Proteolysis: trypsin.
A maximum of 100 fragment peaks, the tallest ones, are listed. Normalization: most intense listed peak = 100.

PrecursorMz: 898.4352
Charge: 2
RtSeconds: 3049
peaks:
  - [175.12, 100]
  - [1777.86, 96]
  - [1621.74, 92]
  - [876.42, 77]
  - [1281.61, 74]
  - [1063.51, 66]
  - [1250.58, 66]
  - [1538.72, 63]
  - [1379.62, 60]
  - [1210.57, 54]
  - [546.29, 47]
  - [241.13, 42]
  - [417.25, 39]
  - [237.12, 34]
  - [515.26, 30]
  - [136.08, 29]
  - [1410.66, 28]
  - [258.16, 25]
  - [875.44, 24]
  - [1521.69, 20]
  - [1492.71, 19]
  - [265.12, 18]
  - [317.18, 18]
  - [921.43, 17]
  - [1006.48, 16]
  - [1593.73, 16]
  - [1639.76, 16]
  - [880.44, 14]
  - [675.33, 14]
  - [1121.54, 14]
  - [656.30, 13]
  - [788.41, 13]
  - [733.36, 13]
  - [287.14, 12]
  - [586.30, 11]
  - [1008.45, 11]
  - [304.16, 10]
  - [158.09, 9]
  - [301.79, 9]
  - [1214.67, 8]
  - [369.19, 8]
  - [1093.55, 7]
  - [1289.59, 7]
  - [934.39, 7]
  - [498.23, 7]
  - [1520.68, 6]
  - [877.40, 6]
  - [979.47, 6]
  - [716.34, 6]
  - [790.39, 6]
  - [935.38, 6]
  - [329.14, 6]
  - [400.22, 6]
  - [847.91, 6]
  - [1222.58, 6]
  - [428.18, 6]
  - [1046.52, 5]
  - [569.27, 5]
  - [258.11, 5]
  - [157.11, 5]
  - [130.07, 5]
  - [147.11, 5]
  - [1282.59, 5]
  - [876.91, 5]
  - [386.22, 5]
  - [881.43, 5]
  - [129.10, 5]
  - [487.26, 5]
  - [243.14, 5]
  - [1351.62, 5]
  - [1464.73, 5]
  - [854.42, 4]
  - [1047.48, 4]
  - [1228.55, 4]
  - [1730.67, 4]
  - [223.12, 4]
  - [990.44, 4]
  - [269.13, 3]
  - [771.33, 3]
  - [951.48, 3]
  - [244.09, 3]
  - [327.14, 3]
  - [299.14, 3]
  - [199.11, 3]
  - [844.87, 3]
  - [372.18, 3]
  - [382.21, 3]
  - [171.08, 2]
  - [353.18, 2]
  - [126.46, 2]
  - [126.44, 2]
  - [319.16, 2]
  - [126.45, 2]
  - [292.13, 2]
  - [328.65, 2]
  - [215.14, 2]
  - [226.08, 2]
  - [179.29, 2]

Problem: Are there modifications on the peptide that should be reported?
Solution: No reportable modification.

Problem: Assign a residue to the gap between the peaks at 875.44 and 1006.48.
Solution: Here the gap is 131.04, a match for methionine (M) with its residue mass of 131.04.

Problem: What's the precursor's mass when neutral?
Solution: Subtract 1.00728 from the m/z and multiply the result by 2: 1794.856 Da.

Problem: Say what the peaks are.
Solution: 175.12: y1 +R; 304.16: y2 +E; 417.25: y3 +L; 546.29: y4 +E; 675.33: y5 +E; 788.41: y6 +I; 875.44: y7 +S; 1006.48: y8 +M; 1063.51: y9 +G; 1210.57: y10 +F; 1281.61: y11 +A; 1410.66: y12 +E; 1538.72: y13 +Q; 847.91: y14^2+ +R; 258.16: b2 +TR; 386.22: b3 +Q; 515.26: b4 +E; 586.30: b5 +A; 733.36: b6 +F; 790.39: b7 +G; 921.43: b8 +M; 1008.45: b9 +S; 1121.54: b10 +I; 1250.58: b11 +E; 1379.62: b12 +E; 1492.71: b13 +L; 1621.74: b14 +E; 157.11: y1-H2O; 158.09: y1-NH3; 287.14: y2-NH3; 400.22: y3-NH3; 1520.68: y13-H2O; 1521.69: y13-NH3; 241.13: b2-NH3; 369.19: b3-NH3; 498.23: b4-NH3; 569.27: b5-NH3; 716.34: b6-NH3; 990.44: b9-H2O; 487.26: a4; 1093.55: a10; 215.14: internal IE-CO; 243.14: internal IE; 258.11: internal QE; 329.14: internal QEA

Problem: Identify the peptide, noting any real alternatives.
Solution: TRQEAFGMSIEELER
Certainty: 99%
Could also be: nothing close
Another precursor seems to contribute: TYYYQNESGYGGDFIYDHAEGDK, 3+, precursor 898.04. Ions: 147.11: y1; 265.12: b2; 319.16: y3; 428.18: b3; 656.30: y6; 771.33: y7; 934.39: y8; 1047.48: y9